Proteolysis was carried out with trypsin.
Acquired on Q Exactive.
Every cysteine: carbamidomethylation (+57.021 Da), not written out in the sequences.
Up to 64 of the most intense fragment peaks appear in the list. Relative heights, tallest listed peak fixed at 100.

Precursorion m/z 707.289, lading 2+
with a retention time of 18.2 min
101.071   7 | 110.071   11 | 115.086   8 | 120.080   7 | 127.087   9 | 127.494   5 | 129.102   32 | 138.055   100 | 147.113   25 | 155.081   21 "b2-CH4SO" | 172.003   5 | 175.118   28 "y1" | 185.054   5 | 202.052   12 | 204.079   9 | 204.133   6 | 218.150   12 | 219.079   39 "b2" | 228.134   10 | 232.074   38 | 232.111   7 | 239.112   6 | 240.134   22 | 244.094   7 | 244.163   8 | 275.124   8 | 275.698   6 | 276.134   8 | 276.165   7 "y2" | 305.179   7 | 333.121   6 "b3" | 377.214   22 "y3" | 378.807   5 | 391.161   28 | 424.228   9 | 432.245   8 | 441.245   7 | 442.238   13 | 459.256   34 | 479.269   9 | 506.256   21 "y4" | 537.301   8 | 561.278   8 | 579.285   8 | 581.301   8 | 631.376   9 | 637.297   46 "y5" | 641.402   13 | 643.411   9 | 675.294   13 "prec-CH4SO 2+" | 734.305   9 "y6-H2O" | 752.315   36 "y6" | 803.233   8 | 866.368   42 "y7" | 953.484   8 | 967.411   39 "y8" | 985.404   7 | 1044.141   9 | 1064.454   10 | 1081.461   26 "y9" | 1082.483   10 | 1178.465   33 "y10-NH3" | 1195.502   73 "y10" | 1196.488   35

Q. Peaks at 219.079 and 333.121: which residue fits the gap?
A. The gap comes to 114.042. The residue that fits is asparagine (N), residue mass 114.043.

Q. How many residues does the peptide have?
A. Peptide length = 12 residues.

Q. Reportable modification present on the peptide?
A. Yes. On the peptide: oxidation on M2.

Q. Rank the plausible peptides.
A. AM(+15.99)NNTNDMETTR (0.99)

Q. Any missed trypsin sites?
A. It has none.